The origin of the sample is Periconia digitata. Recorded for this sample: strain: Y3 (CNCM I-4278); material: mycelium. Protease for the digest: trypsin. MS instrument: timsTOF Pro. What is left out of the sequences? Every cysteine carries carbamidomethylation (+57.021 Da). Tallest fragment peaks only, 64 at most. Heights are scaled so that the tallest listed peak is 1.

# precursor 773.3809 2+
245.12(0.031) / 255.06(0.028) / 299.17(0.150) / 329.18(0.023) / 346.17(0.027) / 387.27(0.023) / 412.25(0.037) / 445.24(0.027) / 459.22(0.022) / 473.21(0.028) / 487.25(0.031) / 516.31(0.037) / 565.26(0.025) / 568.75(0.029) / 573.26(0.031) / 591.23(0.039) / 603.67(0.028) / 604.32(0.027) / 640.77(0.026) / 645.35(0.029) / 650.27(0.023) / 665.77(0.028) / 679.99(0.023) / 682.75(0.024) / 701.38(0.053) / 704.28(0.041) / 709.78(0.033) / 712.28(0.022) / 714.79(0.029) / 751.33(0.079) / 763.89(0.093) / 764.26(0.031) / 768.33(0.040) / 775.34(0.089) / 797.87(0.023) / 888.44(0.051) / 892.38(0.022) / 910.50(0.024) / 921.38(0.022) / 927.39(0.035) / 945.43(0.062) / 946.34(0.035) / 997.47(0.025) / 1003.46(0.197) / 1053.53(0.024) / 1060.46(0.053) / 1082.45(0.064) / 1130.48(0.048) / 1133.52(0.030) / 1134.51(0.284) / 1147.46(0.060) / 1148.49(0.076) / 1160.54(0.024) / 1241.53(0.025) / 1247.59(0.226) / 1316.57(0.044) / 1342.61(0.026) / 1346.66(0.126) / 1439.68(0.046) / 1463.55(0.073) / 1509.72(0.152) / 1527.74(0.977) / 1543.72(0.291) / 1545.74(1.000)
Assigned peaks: parent (1545.74), y9 (1134.51), y10 (1247.59), y8 (1003.46), b3 (299.17), y11 (1346.66), y7 (888.44), y4 (516.31), b4 (412.25), y5 (645.35), b11-NH3 (1241.53), y3 (387.27), int VLMD (459.22)
Best candidate: QAVLMDQDEEVLR, almost certain, 99%
Modifications: none | Formula: C64H108N18O24S | Precursor error: -2.1 ppm | Explained intensity: 41% | Bonds covered: 8 of 12 | From protein: HECT-type E3 ubiquitin transferase (PDIGIT_LOCUS1525, A0A9W4XKK0) | Residues the ladder does not order: Q1-A2, Q7-D8, V11-R13